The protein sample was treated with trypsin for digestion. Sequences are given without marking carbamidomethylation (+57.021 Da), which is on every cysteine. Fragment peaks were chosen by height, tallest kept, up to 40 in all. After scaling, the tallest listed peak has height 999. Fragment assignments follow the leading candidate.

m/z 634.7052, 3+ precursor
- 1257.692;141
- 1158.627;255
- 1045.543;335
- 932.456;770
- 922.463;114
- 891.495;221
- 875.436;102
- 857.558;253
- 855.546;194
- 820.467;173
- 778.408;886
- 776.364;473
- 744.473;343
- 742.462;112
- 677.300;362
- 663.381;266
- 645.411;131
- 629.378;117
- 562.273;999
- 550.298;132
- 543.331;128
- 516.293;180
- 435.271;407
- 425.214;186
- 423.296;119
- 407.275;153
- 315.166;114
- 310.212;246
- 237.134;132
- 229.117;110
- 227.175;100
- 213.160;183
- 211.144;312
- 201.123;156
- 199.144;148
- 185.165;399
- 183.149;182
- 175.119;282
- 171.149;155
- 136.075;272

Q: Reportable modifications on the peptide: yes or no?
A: No, there is none to report.

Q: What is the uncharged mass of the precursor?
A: Subtract 1.00728 from the m/z and multiply the result by 3: 1901.094 Da.

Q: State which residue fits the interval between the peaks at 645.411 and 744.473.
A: The step is 99.062; valine (V) has residue mass 99.068 and matches it.

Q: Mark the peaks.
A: y1 +R = 175.119, y3 +YS = 425.214, y4 +H = 562.273, y5 +D = 677.300, y6 +V = 776.364, y7 +V = 875.436, y8 +G = 932.456, y9 +L = 1045.543, y10 +L = 1158.627, y11 +V = 1257.692, b2 +VV = 199.144, b4 +VH = 435.271, b6 +PL = 645.411, b7 +V = 744.473, b8 +L = 857.558, a2 = 171.149, a4 = 407.275, int PL-CO = 183.149, int LV-CO = 185.165, int PL = 211.144, int LV = 213.160, int LL = 227.175, int VH = 237.134, int PLV = 310.212, int PLVL = 423.296, Y immonium = 136.075

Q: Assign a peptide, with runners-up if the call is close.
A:
- VVVHPLVLLGVVDHYSR - secure

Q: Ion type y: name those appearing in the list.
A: y1, y3, y4, y5, y6, y7, y8, y9, y10 and y11.

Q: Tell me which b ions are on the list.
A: b2, b4, b6, b7 and b8.

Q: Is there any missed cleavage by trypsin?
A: None were missed.

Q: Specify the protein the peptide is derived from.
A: 26S proteasome non-ATPase regulatory subunit 7 (M67 family) (G4LX53), residues 24 to 40 (other genes whose proteins hold it: 1).